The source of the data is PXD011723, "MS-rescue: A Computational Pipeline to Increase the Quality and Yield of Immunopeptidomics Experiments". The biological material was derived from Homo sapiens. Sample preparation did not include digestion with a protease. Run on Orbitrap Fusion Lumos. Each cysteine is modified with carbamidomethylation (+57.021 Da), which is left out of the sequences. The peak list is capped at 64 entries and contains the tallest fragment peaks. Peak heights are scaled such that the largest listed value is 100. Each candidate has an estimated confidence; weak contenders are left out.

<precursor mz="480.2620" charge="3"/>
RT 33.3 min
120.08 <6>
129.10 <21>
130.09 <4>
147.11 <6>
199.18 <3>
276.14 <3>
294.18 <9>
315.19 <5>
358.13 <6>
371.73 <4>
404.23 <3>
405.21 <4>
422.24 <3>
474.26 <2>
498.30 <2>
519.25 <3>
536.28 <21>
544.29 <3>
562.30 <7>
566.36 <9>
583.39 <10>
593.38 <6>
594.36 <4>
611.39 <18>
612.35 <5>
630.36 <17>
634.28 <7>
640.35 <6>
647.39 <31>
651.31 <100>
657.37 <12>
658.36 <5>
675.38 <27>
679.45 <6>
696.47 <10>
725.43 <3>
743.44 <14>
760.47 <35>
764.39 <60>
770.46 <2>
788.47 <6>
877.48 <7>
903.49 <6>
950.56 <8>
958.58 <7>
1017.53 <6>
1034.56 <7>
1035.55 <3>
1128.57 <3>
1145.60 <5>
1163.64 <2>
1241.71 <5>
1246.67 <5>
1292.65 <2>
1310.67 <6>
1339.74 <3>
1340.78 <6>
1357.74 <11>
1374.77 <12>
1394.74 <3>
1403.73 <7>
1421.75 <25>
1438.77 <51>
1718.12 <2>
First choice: KM[Oxidation]KGTLIDNQFK (prob. 99%)
Modifications: oxidation on M2 | Mass error: -0.6 ppm | Organism: Homo sapiens | Precursor neutral mass: 1437.764 Da
Peak labels: 120.08: immonium F, 129.10: y1-18, 130.09: y1-17, 147.11: y1, 276.14: b2, 294.18: y2, 358.13: DNQ internal, 404.23: b3, 405.21: y3-17, 422.24: y3, 474.26: precursor-18^3, 498.30: b5-64, 519.25: y4-17, 536.28: y4, 544.29: b5-18, 562.30: b5, 611.39: b6-64, 634.28: y5-17, 647.39: a6, 651.31: y5, 657.37: b6-18, 658.36: b6-17, 675.38: b6, 760.47: a7, 764.39: y6, 770.46: b7-18, 788.47: b7, 877.48: y7, 903.49: b8, 1017.53: b9, 1035.55: y9, 1128.57: b10-17, 1145.60: b10, 1163.64: y10, 1246.67: y11-64, 1292.65: b11, 1310.67: y11, 1438.77: precursor